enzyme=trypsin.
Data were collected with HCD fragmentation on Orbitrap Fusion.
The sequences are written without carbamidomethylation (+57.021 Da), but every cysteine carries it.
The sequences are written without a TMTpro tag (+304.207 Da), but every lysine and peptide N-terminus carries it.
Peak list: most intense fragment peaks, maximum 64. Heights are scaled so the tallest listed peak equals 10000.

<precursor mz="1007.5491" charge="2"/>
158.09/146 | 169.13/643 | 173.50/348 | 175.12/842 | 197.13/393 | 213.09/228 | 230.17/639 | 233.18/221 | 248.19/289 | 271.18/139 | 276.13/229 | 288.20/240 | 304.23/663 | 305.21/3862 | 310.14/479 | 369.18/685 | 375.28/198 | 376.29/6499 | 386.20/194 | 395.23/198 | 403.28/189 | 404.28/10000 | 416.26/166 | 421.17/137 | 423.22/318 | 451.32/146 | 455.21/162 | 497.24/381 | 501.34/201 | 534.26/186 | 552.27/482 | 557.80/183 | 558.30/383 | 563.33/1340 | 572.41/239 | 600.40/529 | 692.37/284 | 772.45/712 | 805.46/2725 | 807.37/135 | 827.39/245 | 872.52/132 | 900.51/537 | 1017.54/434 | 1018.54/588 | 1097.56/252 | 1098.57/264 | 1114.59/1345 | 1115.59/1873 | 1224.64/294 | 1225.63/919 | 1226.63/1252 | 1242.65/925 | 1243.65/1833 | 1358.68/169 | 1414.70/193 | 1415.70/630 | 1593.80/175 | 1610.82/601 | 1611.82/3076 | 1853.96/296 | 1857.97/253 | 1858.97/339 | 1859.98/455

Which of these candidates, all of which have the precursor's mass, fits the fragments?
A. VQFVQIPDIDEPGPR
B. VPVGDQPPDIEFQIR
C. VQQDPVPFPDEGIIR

Answer: B (VPVGDQPPDIEFQIR). Matched b and y fragment ions: 3 for A, 17 for B and 4 for C.

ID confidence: near certain
Peak labels: 404.28 [b(1)] | 376.29 [a(1)] | 305.21 [whole tag] | 805.46 [y(6)] | 1114.59 [y(9)] | 563.33 [y(4)] | 1226.63 [y(10)-NH3 isotope] | 1242.65 [y(10)] | 1225.63 [y(10)-NH3] | 175.12 [y(1)] | 772.45 [b(5)] | 369.18 [PVGD internal] | 169.13 [PV-CO internal] | 1610.82 [y(14)] | 900.51 [b(6)] | 600.40 [b(3)] | 552.27 [PPDIE internal] | 310.14 [PPD internal] | 1017.54 [y(8)] | 197.13 [PV internal] | 497.24 [PVGDQ internal] | 423.22 [PPDI internal] | 1224.64 [y(10)-H2O] | 692.37 [y(5)] | 1098.57 [y(9)-NH3 isotope] | 1097.56 [y(9)-NH3] | 288.20 [y(2)] | 572.41 [a(3)] | 276.13 [FQ internal] | 213.09 [PD internal] | 501.34 [b(2)] | 1414.70 [y(12)] | 557.80 [y(9) 2+] | 1593.80 [y(14)-NH3] | 416.26 [y(3)] | 455.21 [PDIE internal] | 158.09 [y(1)-NH3] | 271.18 [y(2)-NH3] | 872.52 [a(6)]